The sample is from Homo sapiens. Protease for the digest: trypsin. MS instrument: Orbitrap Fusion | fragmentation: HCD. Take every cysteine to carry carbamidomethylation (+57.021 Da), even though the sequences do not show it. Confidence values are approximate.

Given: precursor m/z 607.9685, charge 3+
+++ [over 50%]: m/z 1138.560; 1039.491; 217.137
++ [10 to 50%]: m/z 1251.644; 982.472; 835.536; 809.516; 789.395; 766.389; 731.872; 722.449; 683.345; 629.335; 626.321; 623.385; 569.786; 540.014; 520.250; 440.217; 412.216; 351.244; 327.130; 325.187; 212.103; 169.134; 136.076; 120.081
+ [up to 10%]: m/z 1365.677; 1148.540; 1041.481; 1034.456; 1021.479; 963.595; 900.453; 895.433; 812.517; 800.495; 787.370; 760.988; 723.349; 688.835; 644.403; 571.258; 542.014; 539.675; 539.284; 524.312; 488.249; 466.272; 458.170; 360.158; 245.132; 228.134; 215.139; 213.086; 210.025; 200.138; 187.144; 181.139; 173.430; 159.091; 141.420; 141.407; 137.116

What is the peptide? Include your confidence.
{"IMDPNIVGSEHYDVAR[+6.0201]": "firm, 99%"}

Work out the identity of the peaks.
181.14 y1 +R[+6.0201], 351.24 y3 +VA, 466.27 y4 +D, 629.34 y5 +Y, 766.39 y6 +H, 895.43 y7 +E, 982.47 y8 +S, 1039.49 y9 +G, 520.25 y9^2+, 1138.56 y10 +V, 569.79 y10^2+, 1251.64 y11 +I, 626.32 y11^2+, 1365.68 y12 +N, 683.35 y12^2+, 731.87 y13^2+ +P, 488.25 y13^3+, 789.40 y14^2+ +D, 245.13 b2 +IM, 360.16 b3 +D, 571.26 b5 +PN, 1021.48 y9-H2O, 217.14 a2, 200.14 int NI-CO, 212.10 int PN, 213.09 int DP, 228.13 int NI, 325.19 int PNI, 327.13 int DPN, 440.22 int DPNI, 458.17 int MDPN, 136.08 Y immonium